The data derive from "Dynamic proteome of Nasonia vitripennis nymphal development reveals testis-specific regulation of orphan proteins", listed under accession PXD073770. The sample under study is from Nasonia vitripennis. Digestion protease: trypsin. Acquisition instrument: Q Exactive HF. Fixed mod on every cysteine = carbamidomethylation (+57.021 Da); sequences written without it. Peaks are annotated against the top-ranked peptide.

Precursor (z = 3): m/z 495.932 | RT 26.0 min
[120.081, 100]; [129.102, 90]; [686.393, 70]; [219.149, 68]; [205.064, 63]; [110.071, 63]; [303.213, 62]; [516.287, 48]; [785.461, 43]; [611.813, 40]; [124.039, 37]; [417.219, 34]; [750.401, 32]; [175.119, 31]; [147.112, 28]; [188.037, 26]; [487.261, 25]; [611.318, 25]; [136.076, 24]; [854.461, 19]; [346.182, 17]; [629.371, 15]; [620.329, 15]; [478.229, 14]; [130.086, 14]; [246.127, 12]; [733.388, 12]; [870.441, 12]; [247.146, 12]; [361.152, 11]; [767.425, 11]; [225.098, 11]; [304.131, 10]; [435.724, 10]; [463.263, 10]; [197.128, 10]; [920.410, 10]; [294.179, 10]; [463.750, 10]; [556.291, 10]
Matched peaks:
  175.119 y1 +R
  303.213 y2 +K
  733.388 y6
  870.441 y7 +H
  435.724 y7 2+
  556.291 y9 2+ +LQ
  620.329 y10 2+ +Q
  247.146 b2 +FV
  478.229 b8 2+
  611.318 y10-H2O 2+
  611.813 y10-NH3 2+
  219.149 a2
  225.098 int. HS
  110.071 imm(H)
  120.081 imm(F)
Peptide candidates:
  FVQLQHSDIDKR (0.99)
Modifications: none | Calculated mass: 1484.7736 Da | Intensity explained: 42% | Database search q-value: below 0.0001 | Observed mass: 1484.774 Da | Order taken from the database: F1-V2, L4-Q5, S7-D8, I9-D10
Another precursor seems to contribute: GM(ox)VGIVAGGGR [z=2] - b2 205.064, b3 304.131, y4 346.182, b4 361.152, y5 417.219, y6 516.287, y7 629.371, y8 686.393, y9 785.461